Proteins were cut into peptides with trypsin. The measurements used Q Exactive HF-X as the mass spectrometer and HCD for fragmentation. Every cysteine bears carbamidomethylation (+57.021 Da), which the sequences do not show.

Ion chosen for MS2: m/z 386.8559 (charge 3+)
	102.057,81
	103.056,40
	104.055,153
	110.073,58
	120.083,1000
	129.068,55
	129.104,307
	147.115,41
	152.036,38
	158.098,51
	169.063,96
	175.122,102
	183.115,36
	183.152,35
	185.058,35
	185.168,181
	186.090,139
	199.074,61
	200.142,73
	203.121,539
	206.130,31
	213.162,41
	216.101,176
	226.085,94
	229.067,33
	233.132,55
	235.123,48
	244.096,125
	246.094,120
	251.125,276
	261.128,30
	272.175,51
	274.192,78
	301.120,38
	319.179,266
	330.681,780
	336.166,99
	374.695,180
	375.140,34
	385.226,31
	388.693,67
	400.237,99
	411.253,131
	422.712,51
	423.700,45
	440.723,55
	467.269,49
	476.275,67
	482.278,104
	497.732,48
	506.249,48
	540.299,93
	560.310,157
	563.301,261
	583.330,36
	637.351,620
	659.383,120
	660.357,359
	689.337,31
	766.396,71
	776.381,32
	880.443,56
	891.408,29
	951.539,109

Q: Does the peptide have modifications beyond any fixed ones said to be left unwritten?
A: No, nothing to report.

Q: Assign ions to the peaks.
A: 120.083: imm. F, 637.351: y5, 251.125: a2, 319.179: y5(2+), 374.695: y6-H2O(2+), 104.055: imm. M, 411.253: y3, 175.122: y1, 540.299: y4, 102.057: imm. E, 274.192: y2, 766.396: y6, 110.073: imm. H, 880.443: y7, 440.723: y7(2+), 506.249: y8(2+), 497.732: y8-NH3(2+), 375.140: int. MNE, 206.130: y3(2+)

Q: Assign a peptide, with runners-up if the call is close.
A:
  FMNEPEHVR (0.99)
Probably mixed in: GQVLAKPGTITPHTK (4+, m/z 387.73): 147.115: y1, 186.090: b2, 385.226: y3, 482.278: y4, 583.330: y5, 951.539: y9